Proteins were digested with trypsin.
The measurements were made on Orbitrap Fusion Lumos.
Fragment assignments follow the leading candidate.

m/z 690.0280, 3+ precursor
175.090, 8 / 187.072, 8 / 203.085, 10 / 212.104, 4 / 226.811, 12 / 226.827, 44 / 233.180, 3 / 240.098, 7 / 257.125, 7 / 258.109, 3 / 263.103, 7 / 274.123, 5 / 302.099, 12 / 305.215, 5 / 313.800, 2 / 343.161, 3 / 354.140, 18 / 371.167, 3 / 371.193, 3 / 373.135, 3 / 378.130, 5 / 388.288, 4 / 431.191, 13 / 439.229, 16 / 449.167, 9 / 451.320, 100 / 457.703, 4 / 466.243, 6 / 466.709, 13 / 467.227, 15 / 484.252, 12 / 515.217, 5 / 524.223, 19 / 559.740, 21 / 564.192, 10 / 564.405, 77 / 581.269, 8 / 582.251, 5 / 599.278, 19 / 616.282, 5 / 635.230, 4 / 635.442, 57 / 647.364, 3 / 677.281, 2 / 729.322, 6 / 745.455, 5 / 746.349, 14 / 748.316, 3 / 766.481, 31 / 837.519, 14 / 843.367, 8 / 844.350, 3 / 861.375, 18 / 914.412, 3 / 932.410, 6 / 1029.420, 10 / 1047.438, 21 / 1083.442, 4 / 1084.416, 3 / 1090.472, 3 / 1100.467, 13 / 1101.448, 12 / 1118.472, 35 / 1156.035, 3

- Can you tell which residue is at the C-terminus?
  Lysine, written K.

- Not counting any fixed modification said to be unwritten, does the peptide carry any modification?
  Yes, namely a TMTpro tag on K16.

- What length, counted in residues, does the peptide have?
  Number of residues: 16.

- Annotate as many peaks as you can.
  {"451.32": "y1", "564.41": "y2", "635.44": "y3", "766.48": "y4", "837.52": "y5", "257.13": "b2", "371.17": "b3", "484.25": "b4", "599.28": "b5", "746.35": "b6", "861.38": "b7", "932.41": "b8", "1047.44": "b9", "1118.47": "b10", "240.10": "b2-NH3", "354.14": "b3-NH3", "466.24": "b4-H2O", "467.23": "b4-NH3", "581.27": "b5-H2O", "582.25": "b5-NH3", "729.32": "b6-NH3", "843.37": "b7-H2O", "844.35": "b7-NH3", "1029.42": "b9-H2O", "1100.47": "b10-H2O", "1101.45": "b10-NH3", "175.09": "int AM-CO", "187.07": "int DA", "203.09": "int AM", "258.11": "int ADA", "263.10": "int DF", "274.12": "int AMA", "302.10": "int DAD", "343.16": "int NID", "371.19": "int ADAL", "373.14": "int DADA", "378.13": "int DFD", "449.17": "int DFDA", "305.22": "whole tag"}

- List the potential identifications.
  QQNIDFDADALAMALK(+304.21)
Chance of being right: 0.99
Other possibilities: none

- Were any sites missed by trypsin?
  There are none.